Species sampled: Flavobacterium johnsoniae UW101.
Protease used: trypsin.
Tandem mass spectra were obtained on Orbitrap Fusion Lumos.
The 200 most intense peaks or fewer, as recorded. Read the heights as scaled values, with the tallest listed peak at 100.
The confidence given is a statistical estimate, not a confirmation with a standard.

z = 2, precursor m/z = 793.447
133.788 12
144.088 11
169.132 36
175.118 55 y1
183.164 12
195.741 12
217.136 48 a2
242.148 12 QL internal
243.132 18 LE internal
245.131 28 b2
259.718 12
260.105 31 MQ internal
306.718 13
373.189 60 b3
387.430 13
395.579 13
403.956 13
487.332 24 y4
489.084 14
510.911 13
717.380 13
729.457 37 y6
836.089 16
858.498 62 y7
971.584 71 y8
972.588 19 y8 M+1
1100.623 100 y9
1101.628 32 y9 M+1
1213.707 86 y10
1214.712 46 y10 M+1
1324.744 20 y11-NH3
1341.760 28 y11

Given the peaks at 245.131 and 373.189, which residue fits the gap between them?
The spacing comes out at 128.058. That corresponds to glutamine (Q), residue mass 128.059.

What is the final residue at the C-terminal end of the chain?
R, that is, arginine.

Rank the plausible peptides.
1. IMQLEIEIEAIKR	almost certain, 99%

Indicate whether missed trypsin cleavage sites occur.
missed=1; after K12.

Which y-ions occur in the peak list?
y1, y4, y6, y7, y8, y9, y10 and y11.

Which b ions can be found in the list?
b2 and b3.